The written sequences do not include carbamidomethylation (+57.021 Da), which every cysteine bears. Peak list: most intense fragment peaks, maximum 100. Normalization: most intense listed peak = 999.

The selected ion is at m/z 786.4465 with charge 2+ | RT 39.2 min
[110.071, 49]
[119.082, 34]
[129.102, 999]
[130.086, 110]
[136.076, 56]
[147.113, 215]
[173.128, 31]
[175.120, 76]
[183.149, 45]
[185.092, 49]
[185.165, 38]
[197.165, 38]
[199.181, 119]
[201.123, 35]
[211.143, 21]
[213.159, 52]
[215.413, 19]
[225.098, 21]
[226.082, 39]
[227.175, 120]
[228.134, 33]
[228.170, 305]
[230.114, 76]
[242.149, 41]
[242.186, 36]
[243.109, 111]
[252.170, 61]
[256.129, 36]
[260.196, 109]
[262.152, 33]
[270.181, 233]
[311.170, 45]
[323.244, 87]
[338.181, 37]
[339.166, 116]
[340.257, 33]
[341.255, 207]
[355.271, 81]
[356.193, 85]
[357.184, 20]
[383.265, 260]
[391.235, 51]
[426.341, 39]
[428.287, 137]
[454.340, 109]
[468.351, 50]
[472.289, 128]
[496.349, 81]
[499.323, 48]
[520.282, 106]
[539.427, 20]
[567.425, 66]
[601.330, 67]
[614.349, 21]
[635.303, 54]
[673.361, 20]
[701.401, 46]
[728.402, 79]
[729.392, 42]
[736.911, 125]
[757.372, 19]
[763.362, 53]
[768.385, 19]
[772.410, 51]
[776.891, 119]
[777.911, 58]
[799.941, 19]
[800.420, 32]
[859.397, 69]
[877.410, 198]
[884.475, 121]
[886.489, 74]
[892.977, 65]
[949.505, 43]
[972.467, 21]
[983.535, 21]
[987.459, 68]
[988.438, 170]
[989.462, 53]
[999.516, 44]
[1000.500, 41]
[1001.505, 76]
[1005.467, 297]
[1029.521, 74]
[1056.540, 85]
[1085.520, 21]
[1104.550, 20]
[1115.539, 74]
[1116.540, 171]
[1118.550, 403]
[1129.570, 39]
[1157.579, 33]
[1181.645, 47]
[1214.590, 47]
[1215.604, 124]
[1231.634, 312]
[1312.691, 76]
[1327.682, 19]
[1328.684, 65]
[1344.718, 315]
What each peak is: y1+ 147.113 | y2+ 260.196 | y3+ 391.235 | y4+ 520.282 | y5+ 635.303 | y6+ 763.362 | y7+ 877.410 | y8+ 1005.467 | y9+ 1118.550 | y10+ 1231.634 | y11+ 1344.718 | y12++ 736.911 | b2+ 228.170 | b3+ 341.255 | b4+ 454.340 | b5+ 567.425 | b10+ 1181.645 | b11+ 1312.691 | y1-H2O+ 129.102 | y1-NH3+ 130.086 | y2-H2O+ 242.186 | y7-H2O+ 859.397 | y8-H2O+ 987.459 | y8-NH3+ 988.438 | y11-NH3+ 1327.682 | y12-NH3++ 728.402 | b2-NH3+ 211.143 | b3-H2O+ 323.244 | a4+ 426.341 | a5+ 539.427 | internal-LL-CO 199.181 | internal-LL 227.175 | internal-IQ 242.149 | internal-QN 243.109 | internal-LLI 340.257 | internal-KLL 355.271 | internal-IQN 356.193 | internal-KLLI 468.351
Likeliest peptide: VKLLIQNQDEMLK
Estimated confidence: 0.50
Lower-ranked matches: VKLLIQNQDEMIK (0.50)

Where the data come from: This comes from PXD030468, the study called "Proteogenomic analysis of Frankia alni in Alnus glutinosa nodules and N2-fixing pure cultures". Sample details: organism: Frankia alni; strain: ACN14a. The proteins had been digested by trypsin. The peptides were measured on Q Exactive HF.